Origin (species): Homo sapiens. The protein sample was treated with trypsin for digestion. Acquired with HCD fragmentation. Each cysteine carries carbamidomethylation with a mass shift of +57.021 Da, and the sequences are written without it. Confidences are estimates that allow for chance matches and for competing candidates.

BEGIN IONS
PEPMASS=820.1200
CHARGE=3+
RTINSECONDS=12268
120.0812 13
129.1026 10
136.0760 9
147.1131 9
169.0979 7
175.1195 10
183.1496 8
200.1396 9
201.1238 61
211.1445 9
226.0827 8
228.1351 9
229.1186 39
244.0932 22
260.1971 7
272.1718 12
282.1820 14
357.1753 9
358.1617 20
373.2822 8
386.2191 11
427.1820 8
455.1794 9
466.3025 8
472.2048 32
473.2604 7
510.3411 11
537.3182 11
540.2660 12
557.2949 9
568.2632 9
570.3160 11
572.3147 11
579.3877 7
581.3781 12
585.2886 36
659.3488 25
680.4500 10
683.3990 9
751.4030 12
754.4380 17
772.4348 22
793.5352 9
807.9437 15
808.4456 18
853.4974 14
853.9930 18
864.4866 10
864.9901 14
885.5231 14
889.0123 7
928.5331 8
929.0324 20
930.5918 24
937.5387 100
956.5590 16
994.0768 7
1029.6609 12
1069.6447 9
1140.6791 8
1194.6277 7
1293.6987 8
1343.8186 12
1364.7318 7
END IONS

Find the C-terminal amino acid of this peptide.
Lysine (K)

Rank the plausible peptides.
1. DLENLPATNFSNLVHLVAHLLK, 99%

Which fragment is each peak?
- y17^2+, 937.5387
- a2, 201.1238
- b2, 229.1186
- b5, 585.2886
- b4, 472.2048
- y8, 930.5918
- internal EN, 244.0932
- y17-NH3^2+, 929.0324
- b3, 358.1617
- y15^2+ isotope, 853.9930
- internal LPA, 282.1820
- y15^2+, 853.4974
- immonium F, 120.0812
- y9, 1029.6609
- y12, 1343.8186
- y5, 581.3781
- y4, 510.3411
- y1-H2O, 129.1026
- y6, 680.4500
- internal LP, 211.1445
- b4-NH3, 455.1794
- a5, 557.2949
- internal NL-CO, 200.1396
- y7, 793.5352
- b5-NH3, 568.2632
- y1, 147.1131
- internal NL, 228.1351
- internal LEN, 357.1753
- internal EN-H2O, 226.0827
- y3, 373.2822
- y17-H2O^2+, 928.5331
- internal LP-CO, 183.1496
- y18^2+, 994.0768
- y2, 260.1971
- internal PA, 169.0979
- y16^2+, 889.0123

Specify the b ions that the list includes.
b2, b3, b4 and b5.

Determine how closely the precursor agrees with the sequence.
Against the calculated m/z of 820.1199, the error is +0.1 ppm.

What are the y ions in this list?
y1, y2, y3, y4, y5, y6, y7, y8, y9, y12, y15, y16, y17 and y18.